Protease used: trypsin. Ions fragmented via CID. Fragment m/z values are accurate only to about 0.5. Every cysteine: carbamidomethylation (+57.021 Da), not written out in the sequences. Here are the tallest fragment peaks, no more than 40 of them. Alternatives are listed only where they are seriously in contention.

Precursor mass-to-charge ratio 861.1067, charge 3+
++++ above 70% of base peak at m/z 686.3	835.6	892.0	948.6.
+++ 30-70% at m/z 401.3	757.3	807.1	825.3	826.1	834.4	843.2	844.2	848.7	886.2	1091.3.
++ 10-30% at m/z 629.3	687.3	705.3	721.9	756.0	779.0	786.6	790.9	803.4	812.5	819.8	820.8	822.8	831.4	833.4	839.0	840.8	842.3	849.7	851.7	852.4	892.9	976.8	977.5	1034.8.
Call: VISDAGGGGVTEEQAAAVGLLGDLPER
Probability: 0.60
Other possibilities: none close
Interpreted peaks:
m/z 401.3: y3
m/z 629.3: y5
m/z 686.3: y6
m/z 687.3: y6 M+1
m/z 705.3: y14^2+
m/z 721.9: b16^2+
m/z 757.3: b17^2+
m/z 807.1: b18^2+
m/z 834.4: y16^2+
m/z 835.6: b19^2+
m/z 892.0: b20^2+
m/z 948.6: b21^2+
m/z 977.5: b22^2+
m/z 1034.8: b23^2+
m/z 1091.3: b24^2+